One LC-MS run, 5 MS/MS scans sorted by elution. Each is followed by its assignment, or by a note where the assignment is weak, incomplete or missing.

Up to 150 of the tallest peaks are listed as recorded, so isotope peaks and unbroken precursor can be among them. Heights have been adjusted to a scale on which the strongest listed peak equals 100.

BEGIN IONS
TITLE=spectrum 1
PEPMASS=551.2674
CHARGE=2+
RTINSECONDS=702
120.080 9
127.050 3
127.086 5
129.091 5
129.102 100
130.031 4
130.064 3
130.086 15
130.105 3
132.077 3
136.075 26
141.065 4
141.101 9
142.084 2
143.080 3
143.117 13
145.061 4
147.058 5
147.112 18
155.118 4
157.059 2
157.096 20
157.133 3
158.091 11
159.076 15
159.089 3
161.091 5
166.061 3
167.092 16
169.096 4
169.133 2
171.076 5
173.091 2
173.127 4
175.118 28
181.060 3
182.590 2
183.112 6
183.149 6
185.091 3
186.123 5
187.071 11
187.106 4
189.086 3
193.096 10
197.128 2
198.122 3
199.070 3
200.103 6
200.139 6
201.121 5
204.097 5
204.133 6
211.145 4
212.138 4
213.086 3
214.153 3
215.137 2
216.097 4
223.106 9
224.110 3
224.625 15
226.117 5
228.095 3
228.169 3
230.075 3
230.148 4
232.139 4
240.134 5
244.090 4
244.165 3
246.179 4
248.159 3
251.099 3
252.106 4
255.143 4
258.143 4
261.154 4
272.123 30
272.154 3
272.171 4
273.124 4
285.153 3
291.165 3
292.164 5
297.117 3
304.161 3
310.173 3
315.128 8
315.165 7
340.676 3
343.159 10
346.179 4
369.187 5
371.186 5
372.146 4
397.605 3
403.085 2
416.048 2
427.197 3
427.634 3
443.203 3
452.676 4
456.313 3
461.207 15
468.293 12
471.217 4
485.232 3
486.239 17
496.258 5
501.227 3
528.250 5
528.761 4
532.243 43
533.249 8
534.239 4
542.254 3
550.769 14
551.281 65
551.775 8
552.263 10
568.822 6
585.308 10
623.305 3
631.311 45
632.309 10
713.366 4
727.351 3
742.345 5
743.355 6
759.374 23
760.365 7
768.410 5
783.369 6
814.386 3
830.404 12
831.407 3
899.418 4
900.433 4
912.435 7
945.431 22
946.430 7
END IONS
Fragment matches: a2+ (129.102) | y7+ (631.311) | y6+ (532.243) | b3+ (272.123) | y1+ (175.118) | y8+ (759.374) | y10+ (945.431) | b2+ (157.096) | y5+ (461.207) | internal DA-CO (159.076) | y9+ (830.404) | internal DA (187.071) | y1-NH3+ (158.091) | y7+ iso1 (632.309) | b4+ (343.159) | y6+ iso1 (533.249) | internal DAQ (315.128) | y10+ iso1 (946.430) | a4+ (315.165) | internal AQ (200.103) | y8-H2O++ (371.186) | y8-NH3+ (742.345) | b5+ (471.217) | y4+ (346.179) | b3+ iso1 (273.124) | internal AS[+27.9949]G (244.090) | y2+ (232.139) | y9+ iso1 (831.407) | internal S[+27.9949]GG (230.075) | precursor-H2O++ (542.254) | b7-H2O+ (623.305)
Hits:
#1 GVDAQVAS[+27.9949]GGGR - 0.90
Mods: formylation on S8
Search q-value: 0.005

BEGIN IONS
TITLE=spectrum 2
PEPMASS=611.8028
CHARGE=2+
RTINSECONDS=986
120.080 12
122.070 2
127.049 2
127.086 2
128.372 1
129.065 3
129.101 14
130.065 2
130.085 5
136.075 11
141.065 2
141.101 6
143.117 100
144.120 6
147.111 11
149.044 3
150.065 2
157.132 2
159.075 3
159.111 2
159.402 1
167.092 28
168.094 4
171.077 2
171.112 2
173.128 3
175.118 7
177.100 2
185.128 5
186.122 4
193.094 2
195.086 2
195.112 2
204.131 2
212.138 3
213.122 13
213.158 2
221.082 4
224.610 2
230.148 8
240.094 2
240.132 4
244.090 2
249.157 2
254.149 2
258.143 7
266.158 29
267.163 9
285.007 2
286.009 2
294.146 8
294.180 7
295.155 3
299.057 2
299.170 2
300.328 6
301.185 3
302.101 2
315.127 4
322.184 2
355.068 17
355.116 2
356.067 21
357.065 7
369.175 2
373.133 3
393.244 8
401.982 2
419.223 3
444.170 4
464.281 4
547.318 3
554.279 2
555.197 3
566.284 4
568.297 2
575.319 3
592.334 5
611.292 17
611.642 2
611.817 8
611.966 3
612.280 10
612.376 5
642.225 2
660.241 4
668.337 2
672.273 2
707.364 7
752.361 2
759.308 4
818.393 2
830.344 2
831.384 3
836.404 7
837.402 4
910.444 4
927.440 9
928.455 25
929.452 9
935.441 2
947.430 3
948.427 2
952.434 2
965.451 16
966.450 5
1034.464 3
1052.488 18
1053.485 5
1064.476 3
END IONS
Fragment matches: a1+ (143.117) | y9+ (1052.488) | y8+ (965.451) | y1-H2O+ (129.101) | F immonium (120.080) | y1+ (147.111) | a2+ (230.148) | y3+ (393.244) | y6+ (707.364) | b2+ (258.143) | y2+ (294.180) | y7+ (836.404) | a1+ iso1 (144.120) | y5+ (592.334) | y9+ iso1 (1053.485) | y8+ iso1 (966.450) | y1-NH3+ (130.085) | b2-H2O+ (240.132) | b6+ (759.308) | y4+ (464.281) | internal EDQA (444.170) | internal DQA (315.127) | y7+ iso1 (837.402) | internal EDQ (373.133) | y9-H2O+ (1034.464) | y8-H2O+ (947.430) | y5-NH3+ (575.319) | b1+ (171.112) | internal QAV (299.170) | b7+ (830.344) | y8-H2O+ iso1 (948.427) | y7-H2O+ (818.393) | internal DQ (244.090) | b3-H2O+ (369.175)
Hits:
#1 [+57.0215]-LSEEDQAVFK - 0.85
Mods: carbamidomethylation on the N-terminus
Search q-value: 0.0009

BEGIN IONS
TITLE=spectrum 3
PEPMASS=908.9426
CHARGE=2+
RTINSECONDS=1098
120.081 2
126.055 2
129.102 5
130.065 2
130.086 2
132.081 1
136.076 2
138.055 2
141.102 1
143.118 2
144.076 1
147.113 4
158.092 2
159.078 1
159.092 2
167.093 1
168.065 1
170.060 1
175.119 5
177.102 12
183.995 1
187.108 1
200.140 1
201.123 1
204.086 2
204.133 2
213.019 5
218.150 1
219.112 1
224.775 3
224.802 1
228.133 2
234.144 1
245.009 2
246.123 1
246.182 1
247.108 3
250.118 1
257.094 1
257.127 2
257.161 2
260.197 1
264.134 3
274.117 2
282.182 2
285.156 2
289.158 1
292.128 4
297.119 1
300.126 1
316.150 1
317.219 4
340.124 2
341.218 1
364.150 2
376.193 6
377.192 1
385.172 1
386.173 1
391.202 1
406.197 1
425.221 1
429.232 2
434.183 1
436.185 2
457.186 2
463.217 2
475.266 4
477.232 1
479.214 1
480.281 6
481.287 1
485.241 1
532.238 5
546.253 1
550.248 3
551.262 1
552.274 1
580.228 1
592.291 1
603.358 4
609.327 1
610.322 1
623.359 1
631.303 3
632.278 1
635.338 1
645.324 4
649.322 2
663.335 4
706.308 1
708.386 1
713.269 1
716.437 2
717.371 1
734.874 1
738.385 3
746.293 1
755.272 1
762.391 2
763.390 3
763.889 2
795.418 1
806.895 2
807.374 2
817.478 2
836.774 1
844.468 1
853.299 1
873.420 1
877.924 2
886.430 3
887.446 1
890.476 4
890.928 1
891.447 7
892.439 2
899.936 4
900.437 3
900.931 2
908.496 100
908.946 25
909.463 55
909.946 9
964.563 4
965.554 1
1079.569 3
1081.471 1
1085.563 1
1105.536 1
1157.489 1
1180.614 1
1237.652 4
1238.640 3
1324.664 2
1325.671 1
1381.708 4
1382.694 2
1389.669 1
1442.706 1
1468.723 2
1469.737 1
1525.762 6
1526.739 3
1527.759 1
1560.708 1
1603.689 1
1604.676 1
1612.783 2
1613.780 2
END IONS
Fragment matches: precursor++ (908.946) | a1+ (177.102) | y14+ (1525.762) | y1+ (175.119) | precursor-H2O++ (899.936) | y10+ (1237.652) | b2+ (292.128) | y12+ (1381.708) | precursor-H2O++ iso1 (900.437) | b10++ (550.248) | y14++ (763.390) | a2+ (264.134) | precursor-H2O++ iso2 (900.931) | y11+ (1324.664) | y15++ (806.895) | F immonium (120.081) | b2-H2O+ (274.117) | y15+ (1612.783) | internal TDF (364.150) | b4+ (436.185) | y1-NH3+ (158.092) | y14++ iso1 (763.889) | y15+ iso1 (1613.780) | y13+ (1468.723) | internal DFTL (477.232) | y11+ iso1 (1325.671) | y13++ (734.874) | b10-H2O+ (1081.471) | y13+ iso1 (1469.737) | y10-H2O++ (610.322) | b6+ (580.228)
Hits:
#1 [+57.0215]-FSGSGSRTDFTLEISR - 0.85
Mods: carbamidomethylation on the N-terminus
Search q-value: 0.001

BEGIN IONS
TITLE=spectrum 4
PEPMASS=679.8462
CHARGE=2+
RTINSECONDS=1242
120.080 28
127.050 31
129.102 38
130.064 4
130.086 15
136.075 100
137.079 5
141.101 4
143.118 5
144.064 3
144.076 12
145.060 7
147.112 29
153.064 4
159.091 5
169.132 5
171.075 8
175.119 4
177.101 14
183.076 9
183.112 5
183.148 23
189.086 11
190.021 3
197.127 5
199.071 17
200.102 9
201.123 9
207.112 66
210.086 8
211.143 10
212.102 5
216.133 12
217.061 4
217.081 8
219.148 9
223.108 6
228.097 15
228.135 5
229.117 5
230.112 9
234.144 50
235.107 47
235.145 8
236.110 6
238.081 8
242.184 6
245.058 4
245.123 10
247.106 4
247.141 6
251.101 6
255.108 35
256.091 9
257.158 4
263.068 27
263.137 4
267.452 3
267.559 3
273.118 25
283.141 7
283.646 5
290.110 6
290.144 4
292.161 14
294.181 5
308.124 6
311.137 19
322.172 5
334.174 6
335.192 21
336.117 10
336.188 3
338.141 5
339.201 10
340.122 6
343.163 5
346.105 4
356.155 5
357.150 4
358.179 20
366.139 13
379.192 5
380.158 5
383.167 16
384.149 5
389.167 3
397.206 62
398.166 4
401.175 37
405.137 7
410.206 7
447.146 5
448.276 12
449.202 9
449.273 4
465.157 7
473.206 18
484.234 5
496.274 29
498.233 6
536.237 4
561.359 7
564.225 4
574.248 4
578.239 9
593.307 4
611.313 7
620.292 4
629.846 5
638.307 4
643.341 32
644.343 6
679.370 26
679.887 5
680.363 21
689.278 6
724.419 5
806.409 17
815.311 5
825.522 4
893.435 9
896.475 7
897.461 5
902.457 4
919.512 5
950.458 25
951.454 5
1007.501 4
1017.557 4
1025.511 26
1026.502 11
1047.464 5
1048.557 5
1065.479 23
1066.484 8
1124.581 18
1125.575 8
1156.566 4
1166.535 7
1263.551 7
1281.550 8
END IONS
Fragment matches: Y immonium (136.075) | a2+ (207.112) | y2+ (234.144) | b2+ (235.107) | y1-H2O+ (129.102) | y1+ (147.112) | y8+ (1025.511) | y3+ (335.192) | y9+ (1124.581) | y1-NH3+ (130.086) | y4+ (448.276) | y2-H2O+ (216.133) | internal D[+57.0215]YL (449.202) | y2+ iso1 (235.145) | y9+ iso1 (1125.575) | internal ED[+57.0215]Y (465.157) | y7+ (896.475) | y5+ (561.359) | b3+ (334.174) | b2+ iso1 (236.110) | internal ED[+57.0215]Y-H2O (447.146) | y6+ (724.419) | Y immonium iso1 (137.079) | internal YVED[+57.0215] (564.225) | y8-H2O+ (1007.501)
Hits:
#1 AYVED[+57.0215]YLITSK - 0.70
#2 AYVE[+57.0215]DYLITSK - 0.05

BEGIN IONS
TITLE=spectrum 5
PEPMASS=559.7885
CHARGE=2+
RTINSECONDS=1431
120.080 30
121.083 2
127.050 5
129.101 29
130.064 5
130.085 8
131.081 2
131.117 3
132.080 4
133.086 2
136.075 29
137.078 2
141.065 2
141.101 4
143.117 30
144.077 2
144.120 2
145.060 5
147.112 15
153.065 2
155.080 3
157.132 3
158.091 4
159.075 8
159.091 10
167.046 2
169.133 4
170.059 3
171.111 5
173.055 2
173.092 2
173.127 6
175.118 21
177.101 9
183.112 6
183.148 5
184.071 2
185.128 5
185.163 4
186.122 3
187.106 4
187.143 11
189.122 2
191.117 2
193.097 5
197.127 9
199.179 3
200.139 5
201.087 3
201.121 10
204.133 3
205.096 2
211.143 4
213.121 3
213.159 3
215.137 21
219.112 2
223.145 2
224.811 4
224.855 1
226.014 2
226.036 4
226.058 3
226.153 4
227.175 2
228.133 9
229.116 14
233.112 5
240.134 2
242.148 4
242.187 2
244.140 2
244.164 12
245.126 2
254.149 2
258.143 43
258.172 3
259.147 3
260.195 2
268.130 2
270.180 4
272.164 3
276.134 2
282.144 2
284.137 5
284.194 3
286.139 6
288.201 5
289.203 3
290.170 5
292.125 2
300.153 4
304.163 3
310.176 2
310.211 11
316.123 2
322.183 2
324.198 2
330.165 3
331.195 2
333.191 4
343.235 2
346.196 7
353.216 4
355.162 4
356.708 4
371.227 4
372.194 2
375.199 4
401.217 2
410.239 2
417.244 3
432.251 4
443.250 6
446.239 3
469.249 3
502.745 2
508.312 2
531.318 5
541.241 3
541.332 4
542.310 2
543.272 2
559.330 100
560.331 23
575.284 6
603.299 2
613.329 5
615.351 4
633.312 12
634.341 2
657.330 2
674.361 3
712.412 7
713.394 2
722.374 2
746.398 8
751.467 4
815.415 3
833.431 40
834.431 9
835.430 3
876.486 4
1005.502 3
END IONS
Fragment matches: a2+ (258.143) | y7+ (833.431) | y1+ (175.118) | y5+ (633.312) | y7+ iso1 (834.431) | y6+ (746.398) | b2+ (286.139) | internal LSEL (443.250) | a1+ (145.060) | y1-NH3+ (158.091) | b3-H2O+ (355.162) | y3+ (417.244) | y2+ (304.163) | y7+ iso2 (835.430) | b7+ (815.415) | a2+ iso1 (259.147) | internal LSE (330.165) | b2-H2O+ (268.130)
Hits:
#1 D[+57.0215]LSLSELER - 0.50
#2 [+57.0215]-DLSLSELER - 0.35

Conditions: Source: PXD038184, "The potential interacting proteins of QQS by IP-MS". In terms of species, the sample is from Arabidopsis thaliana. The study looks for proteins that interact with QQS during Arabidopsis pollen development. Anther proteins from wild type and from plants overexpressing tagged QQS (35S:QQS-Flag or 35S:QQS-GFP) at flower stages 12-15 were immunoprecipitated with anti-Flag or GFP-Trap beads and analysed by mass spectrometry. Sample details: material: anthers; time: flower stage 12-15; extract: immunoprecipitate. The proteins were cleaved with trypsin. Instrument: LTQ (fragmentation by HCD).